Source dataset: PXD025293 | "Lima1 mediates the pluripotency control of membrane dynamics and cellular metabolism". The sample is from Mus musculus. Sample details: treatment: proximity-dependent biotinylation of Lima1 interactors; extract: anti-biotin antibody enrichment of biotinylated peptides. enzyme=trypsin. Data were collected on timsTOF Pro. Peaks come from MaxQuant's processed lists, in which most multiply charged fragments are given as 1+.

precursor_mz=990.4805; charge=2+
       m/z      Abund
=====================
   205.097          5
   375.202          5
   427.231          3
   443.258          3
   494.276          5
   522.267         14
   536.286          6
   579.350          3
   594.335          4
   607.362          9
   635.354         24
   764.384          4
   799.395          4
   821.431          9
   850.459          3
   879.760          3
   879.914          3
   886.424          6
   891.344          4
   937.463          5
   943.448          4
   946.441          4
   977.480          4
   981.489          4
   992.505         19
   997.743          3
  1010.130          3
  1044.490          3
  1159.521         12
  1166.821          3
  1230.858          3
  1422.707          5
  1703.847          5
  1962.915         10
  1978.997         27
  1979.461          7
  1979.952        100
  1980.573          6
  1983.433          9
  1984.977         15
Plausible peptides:
1) FGAVFLWDTGSSVGEITGH (99%)
Observed mass: 1978.946 Da
Specificity: one end was not made by the enzyme
Ion assignments: {"precursor": 1979.952, "b(6)": 635.354, "b(5)": 522.267, "y(12)": 1159.521, "b(7)": 821.431, "a(6)": 607.362, "y(9)": 886.424, "b(2)": 205.097, "a(5)": 494.276, "b(4)": 375.202, "y(8)": 799.395, "y(10)": 943.448, "y(4)": 427.231, "y(11)": 1044.490}